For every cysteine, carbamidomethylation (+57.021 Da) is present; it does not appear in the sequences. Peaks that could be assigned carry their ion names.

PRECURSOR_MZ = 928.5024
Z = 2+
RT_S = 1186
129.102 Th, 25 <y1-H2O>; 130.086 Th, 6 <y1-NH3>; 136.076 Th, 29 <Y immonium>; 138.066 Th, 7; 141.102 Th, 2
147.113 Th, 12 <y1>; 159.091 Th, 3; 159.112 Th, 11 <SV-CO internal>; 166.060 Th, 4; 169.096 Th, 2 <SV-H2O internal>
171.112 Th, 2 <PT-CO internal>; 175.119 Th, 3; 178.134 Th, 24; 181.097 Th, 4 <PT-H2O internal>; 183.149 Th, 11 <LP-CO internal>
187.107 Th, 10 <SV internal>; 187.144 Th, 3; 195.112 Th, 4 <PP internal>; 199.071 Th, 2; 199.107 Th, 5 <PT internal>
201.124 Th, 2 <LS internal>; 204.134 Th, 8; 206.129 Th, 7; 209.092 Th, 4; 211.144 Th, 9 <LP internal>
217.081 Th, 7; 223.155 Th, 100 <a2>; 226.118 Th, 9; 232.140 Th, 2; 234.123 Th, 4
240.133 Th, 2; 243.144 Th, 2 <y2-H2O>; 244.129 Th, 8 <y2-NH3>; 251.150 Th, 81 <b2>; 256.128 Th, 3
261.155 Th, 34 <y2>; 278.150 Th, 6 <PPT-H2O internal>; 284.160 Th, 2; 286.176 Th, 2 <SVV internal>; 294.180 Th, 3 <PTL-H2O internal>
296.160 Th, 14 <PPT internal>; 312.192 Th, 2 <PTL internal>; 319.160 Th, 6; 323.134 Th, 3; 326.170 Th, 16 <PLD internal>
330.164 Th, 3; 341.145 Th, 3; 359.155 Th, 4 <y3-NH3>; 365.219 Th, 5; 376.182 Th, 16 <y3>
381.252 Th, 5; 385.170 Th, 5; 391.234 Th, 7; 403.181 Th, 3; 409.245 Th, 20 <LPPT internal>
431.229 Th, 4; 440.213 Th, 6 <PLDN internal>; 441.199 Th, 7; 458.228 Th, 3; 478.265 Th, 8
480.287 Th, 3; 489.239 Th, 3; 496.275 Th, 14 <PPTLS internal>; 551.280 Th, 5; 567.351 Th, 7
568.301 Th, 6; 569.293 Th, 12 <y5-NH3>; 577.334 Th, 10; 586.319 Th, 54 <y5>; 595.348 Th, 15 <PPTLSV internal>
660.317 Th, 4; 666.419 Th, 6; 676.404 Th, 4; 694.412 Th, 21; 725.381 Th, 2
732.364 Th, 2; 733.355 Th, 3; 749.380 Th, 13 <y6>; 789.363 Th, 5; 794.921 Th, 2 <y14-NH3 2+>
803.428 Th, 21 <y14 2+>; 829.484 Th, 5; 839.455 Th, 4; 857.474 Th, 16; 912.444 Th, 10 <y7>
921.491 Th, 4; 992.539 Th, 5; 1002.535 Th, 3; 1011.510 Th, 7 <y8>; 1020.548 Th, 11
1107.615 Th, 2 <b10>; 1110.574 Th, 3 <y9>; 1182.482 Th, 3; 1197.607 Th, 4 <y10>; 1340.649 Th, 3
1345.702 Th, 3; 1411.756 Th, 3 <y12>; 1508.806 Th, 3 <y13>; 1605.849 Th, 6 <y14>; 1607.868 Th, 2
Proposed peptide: HLPPTLSVVYYPLDNK (firm)
Modifications: none; Formula: C88H134N20O24; Calculated monoisotopic mass: 1854.9880 Da; Intensity explained: 67%; Bonds covered: 12 of 15; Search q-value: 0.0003

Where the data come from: Cleavage enzyme: trypsin. Spectra from Q Exactive, fragmentation method HCD.